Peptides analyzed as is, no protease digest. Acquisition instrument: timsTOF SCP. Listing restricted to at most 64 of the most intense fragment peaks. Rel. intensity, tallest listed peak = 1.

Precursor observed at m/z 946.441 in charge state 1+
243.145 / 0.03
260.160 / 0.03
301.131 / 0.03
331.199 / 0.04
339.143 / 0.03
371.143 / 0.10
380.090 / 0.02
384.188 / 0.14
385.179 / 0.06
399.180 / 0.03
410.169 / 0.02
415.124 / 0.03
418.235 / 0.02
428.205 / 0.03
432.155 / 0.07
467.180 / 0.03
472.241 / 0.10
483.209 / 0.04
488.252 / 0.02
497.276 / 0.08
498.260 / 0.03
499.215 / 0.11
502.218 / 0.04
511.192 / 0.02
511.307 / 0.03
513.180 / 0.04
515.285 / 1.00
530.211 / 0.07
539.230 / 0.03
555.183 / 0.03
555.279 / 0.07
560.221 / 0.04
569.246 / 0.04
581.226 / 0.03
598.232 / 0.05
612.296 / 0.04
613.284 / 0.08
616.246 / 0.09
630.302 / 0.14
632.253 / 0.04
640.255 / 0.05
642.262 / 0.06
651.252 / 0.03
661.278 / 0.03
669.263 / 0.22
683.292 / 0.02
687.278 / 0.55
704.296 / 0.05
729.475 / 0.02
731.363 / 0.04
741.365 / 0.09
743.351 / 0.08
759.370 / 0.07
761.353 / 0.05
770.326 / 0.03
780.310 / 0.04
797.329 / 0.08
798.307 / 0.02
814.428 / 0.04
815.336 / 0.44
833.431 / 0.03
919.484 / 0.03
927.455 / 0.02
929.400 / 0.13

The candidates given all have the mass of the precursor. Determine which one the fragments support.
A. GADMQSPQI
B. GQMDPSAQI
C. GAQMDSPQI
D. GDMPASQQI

B fits best. b and y ions matched: 3 for A, 10 for B, 3 for C and 3 for D.

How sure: 0.99
Fragment assignments: 515.285 is y5; 687.278 is b7; 815.336 is b8; 669.263 is b7-H2O; 630.302 is y6; 384.188 is int(PSAQ); 929.400 is parent-NH3; 616.246 is b6; 797.329 is b8-H2O; 613.284 is y6-NH3; 743.351 is y7-H2O; 497.276 is y5-H2O; 432.155 is b4; 761.353 is y7; 598.232 is b6-H2O; 331.199 is y3; 612.296 is y6-H2O; 415.124 is b4-NH3; 498.260 is y5-NH3; 260.160 is y2; 798.307 is b8-NH3; 418.235 is y4; 511.192 is b5-H2O